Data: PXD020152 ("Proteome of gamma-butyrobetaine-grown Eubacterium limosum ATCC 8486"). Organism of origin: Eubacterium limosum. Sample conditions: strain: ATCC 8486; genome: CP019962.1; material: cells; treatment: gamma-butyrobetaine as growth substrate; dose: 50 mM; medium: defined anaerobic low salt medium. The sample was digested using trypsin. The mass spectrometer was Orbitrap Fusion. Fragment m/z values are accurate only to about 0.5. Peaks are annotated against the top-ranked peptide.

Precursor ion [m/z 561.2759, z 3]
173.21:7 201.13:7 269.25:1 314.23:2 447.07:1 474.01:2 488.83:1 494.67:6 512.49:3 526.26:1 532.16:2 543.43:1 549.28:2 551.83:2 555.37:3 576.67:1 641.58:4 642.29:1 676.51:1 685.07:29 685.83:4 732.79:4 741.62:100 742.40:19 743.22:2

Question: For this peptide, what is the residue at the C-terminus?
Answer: Lysine, i.e. K.

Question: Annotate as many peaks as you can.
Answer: 512.49 -> y8++ | 641.58 -> y10++ | 685.07 -> y11++ | 741.62 -> y12++ | 494.67 -> y12+++ | 201.13 -> b2+ | 555.37 -> precursor-H2O+++

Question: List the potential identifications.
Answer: SLLSEEMRDEFTPK (0.99)

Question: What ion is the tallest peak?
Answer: m/z 741.62, ion y12++, the last 12 residues (LSEEMRDEFTPK), charge 2+.

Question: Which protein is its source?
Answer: ATP-dependent protease ATP-binding subunit HslU (B2M23_19130, A0AAC9QXB7), residues 40 to 53; the same sequence is also encoded elsewhere (other genes: 2).

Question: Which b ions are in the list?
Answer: b2.